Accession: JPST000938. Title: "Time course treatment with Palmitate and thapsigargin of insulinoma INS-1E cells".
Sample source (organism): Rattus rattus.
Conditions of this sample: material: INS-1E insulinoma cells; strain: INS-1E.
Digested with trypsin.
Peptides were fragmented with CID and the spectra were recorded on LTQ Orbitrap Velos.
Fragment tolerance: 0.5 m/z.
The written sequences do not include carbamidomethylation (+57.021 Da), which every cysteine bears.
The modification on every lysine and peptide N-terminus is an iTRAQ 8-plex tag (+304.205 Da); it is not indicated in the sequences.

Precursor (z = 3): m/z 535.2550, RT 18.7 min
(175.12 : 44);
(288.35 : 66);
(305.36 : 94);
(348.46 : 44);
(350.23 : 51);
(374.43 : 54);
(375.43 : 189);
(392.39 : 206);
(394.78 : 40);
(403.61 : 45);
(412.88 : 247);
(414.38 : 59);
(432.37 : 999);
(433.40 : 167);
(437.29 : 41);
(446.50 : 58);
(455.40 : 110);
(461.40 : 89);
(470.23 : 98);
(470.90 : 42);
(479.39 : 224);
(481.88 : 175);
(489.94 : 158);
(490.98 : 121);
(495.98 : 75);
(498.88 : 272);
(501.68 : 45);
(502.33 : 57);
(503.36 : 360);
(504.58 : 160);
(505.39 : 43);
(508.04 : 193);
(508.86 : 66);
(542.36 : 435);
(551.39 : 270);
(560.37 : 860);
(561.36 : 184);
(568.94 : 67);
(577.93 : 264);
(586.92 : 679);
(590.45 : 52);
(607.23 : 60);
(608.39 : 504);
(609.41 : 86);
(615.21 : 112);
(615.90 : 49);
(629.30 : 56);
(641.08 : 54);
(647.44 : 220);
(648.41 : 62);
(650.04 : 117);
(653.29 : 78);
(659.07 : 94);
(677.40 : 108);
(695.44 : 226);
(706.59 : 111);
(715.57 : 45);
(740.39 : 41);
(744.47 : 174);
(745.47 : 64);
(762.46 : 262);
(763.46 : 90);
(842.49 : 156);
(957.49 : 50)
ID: SSESM[Oxidation]DSGAGSIR
Posterior probability: 99%
Competing matches: none
Chemical formula: C55[13C]7H106N19[15N]O27S
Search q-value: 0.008
Precursor neutral mass: 1602.743 Da
Cleavage: one end was not made by the enzyme
Identified fragments: 175.12 is y(1), 288.35 is y(2), 375.43 is y(3), 392.39 is b(1), 414.38 is y(4)-18, 432.37 is y(4), 433.40 is y(4) 13C, 455.40 is y(9)^2, 461.40 is b(2)-18, 479.39 is b(2), 489.94 is y(10)-18^2, 498.88 is y(10)^2, 503.36 is y(5), 542.36 is b(8)-18^2, 551.39 is b(8)^2, 560.37 is y(6), 561.36 is y(6) 13C, 577.93 is b(9)-18^2, 586.92 is b(9)^2, 590.45 is b(3)-18, 608.39 is b(3), 609.41 is b(3) 13C, 615.21 is b(10)^2, 647.44 is y(7), 648.41 is y(7) 13C, 650.04 is b(11)-18^2, 659.07 is b(11)^2, 677.40 is b(4)-18, 695.44 is b(4), 706.59 is b(12)-18^2, 715.57 is b(12)^2, 744.47 is y(8)-18, 762.46 is y(8), 763.46 is y(8) 13C, 842.49 is b(5), 957.49 is b(6)